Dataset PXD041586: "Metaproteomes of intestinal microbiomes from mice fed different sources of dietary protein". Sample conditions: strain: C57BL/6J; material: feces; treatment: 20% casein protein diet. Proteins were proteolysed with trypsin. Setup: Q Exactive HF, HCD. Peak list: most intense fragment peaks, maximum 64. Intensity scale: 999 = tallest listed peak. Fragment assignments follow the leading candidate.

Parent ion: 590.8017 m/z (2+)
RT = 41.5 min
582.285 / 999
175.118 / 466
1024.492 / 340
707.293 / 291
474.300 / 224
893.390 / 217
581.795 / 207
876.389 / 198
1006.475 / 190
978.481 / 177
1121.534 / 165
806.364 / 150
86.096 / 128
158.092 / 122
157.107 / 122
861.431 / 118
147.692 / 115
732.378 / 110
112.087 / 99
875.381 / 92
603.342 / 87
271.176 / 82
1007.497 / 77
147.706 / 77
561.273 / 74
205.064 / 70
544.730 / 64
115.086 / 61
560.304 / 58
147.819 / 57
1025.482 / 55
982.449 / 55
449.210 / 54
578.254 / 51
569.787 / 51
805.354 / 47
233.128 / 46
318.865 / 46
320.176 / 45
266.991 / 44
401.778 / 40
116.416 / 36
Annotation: y1 (175.118), y4 (474.300), y5 (603.342), y6 (732.378), y7 (861.431), y8 (1024.492), b3 (449.210), b4 (578.254), b5 (707.293), b6 (806.364), b7 (893.390), b8 (1006.475), y1-H2O (157.107), y1-NH3 (158.092), y2-NH3 (271.176), b7-H2O (875.381), a8 (978.481), parent-H2O(2+) (581.795), parent-NH3(2+) (582.285), imm L/I (86.096), imm R-NH3 (112.087)
Rank 1: RYEEEVSLR
Probability correct: 0.99
Alternatives: nothing close
PTMs: none; Elemental formula: C50H81N15O18; Error: +0.4 ppm; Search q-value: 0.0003; Order not fixed by the main ion series: none